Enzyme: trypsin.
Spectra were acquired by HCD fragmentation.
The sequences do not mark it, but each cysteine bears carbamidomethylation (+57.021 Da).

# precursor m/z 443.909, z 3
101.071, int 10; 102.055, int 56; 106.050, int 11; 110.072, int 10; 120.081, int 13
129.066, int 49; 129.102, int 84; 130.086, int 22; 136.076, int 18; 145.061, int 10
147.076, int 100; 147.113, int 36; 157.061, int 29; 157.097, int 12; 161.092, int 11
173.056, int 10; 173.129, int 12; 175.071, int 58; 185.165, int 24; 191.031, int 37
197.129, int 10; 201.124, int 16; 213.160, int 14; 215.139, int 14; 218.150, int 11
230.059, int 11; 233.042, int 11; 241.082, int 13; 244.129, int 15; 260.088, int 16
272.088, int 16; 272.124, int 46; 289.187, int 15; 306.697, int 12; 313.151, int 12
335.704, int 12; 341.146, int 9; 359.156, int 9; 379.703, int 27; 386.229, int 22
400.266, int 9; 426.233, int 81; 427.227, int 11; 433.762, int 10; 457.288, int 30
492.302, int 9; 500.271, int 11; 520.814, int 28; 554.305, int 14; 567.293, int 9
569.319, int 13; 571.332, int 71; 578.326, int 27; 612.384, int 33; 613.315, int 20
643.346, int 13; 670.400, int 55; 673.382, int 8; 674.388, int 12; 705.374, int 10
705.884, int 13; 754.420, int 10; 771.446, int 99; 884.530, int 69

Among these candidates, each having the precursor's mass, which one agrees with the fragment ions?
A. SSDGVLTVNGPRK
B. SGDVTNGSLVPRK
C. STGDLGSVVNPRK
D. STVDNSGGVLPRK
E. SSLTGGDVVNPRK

Option: A; peptide: SSDGVLTVNGPRK. b and y ions matched to peaks: 13 for A, 5 for B, 2 for C, 2 for D and 4 for E.

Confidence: 99%
Peak identities:
147.113,y1
400.266,y3
457.288,y4
571.332,y5
670.400,y6
335.704,y6(2+)
771.446,y7
386.229,y7(2+)
884.530,y8
492.302,y9(2+)
520.814,y10(2+)
578.326,y11(2+)
175.071,b2
129.102,y1-H2O
130.086,y1-NH3
554.305,y5-NH3
754.420,y7-NH3
433.762,y8-H2O(2+)
569.319,y11-H2O(2+)
157.061,b2-H2O
272.088,b3-H2O
147.076,a2
145.061,int DG-CO
157.097,int GV
173.056,int DG
173.129,int TV-CO
185.165,int VL-CO
197.129,int LT-H2O
201.124,int TV
213.160,int VL
215.139,int LT
260.088,int SDG
272.124,int DGV
359.156,int SDGV